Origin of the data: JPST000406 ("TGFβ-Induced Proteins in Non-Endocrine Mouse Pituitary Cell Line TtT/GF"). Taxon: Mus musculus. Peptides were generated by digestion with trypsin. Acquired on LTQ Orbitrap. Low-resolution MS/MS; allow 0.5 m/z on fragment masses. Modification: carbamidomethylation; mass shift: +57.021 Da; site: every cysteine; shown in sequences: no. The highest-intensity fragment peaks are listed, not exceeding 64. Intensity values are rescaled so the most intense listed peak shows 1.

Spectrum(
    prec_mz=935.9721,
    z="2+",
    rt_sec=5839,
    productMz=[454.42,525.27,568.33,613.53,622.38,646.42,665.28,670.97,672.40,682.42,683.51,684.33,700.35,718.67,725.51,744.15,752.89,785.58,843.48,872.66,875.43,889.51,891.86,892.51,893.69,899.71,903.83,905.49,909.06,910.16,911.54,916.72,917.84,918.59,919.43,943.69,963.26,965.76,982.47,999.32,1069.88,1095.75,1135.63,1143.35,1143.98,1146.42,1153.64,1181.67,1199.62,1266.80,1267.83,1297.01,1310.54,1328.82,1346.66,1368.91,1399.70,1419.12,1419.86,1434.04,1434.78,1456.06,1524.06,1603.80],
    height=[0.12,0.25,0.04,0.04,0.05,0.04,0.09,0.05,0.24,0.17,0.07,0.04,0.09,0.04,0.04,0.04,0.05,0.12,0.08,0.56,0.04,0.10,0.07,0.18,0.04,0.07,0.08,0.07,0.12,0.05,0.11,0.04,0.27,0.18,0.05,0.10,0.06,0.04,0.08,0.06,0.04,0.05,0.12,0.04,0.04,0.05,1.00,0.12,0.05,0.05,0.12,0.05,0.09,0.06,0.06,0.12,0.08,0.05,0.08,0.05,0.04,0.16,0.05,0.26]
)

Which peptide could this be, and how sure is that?
GQETSTNPIASIFAWSR[+6.0201], 0.99

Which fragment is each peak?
{"454.42": "y(3)", "525.27": "y(4)", "672.40": "y(5)", "785.58": "y(6)", "872.66": "y(7)", "943.69": "y(8)", "1153.64": "y(10)", "1267.83": "y(11)", "1368.91": "y(12)", "1456.06": "y(13)", "1199.62": "b(12)", "1346.66": "b(13)", "1603.80": "b(15)", "1135.63": "y(10)-H2O", "700.35": "b(7)-H2O", "911.54": "b(9)-NH3", "982.47": "b(10)-NH3", "1181.67": "b(12)-H2O", "1328.82": "b(13)-H2O", "1399.70": "b(14)-H2O"}

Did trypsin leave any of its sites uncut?
No site was missed.

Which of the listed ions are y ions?
y3, y4, y5, y6, y7, y8, y10, y11, y12 and y13.

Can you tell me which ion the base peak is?
The ion observed at m/z 1153.64 is y(10). It represents the last 10 residues (PIASIFAWSR), charge 1+.